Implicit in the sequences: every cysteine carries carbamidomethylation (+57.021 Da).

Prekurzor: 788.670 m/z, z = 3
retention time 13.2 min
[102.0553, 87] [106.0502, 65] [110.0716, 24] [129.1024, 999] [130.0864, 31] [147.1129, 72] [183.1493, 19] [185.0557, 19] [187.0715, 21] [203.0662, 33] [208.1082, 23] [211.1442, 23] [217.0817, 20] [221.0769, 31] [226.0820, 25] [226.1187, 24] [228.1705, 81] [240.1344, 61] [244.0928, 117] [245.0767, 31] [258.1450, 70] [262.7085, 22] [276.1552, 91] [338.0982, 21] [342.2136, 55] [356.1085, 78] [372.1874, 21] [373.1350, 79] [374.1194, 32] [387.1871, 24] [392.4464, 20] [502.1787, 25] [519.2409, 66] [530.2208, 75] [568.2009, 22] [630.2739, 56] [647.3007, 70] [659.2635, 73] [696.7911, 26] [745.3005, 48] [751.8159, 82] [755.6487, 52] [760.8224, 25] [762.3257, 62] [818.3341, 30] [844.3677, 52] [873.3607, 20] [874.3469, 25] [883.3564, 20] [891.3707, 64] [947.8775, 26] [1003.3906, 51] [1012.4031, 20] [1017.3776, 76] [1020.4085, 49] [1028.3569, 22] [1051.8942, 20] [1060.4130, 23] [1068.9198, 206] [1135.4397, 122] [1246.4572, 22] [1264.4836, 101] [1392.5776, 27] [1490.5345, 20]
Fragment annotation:
147.1129 → y1
276.1552 → y2
519.2409 → y4
647.3007 → y5
762.3257 → y6
891.3707 → y7
1020.4085 → y8
1135.4397 → y9
1264.4836 → y10
1392.5776 → y11
696.7911 → y11²⁺
760.8224 → y12²⁺
818.3341 → y13²⁺
1068.9198 → y17²⁺
755.6487 → y18³⁺
228.1705 → b2
342.2136 → b3
844.3677 → b7
129.1024 → y1-H2O
130.0864 → y1-NH3
258.1450 → y2-H2O
387.1871 → y3-H2O
630.2739 → y5-NH3
745.3005 → y6-NH3
873.3607 → y7-H2O
874.3469 → y7-NH3
1003.3906 → y8-NH3
751.8159 → y12-H2O²⁺
1060.4130 → y17-NH3²⁺
211.1442 → b2-NH3
217.0817 → ED-CO internal
226.0820 → NE-H2O internal
244.0928 → NE internal
245.0767 → ED internal
356.1085 → EED-H2O internal
372.1874 → KNE internal
373.1350 → NEE internal
374.1194 → EED internal
502.1787 → NEEE internal
102.0553 → imm(E)
Leading candidate: VKNEEEDQKEDEEDQNEEK
Confidence in the match: 99%
PTMs: none; Formula: C93H146N26O46; Theoretical neutral mass: 2362.9885 Da; Share of listed intensity explained: 81%; From protein: High mobility group nucleosome-binding domain-containing protein 5 (HMGN5, P82970); Residues whose order the peaks leave open: N16-E17

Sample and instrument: Species of origin: Homo sapiens. Conditions of this sample: material: T lymphocyte nuclei; extract: TiO2 phosphopeptide enrichment; silac mix: resting vs IL-2 stimulated 5 min. Fragmented by HCD.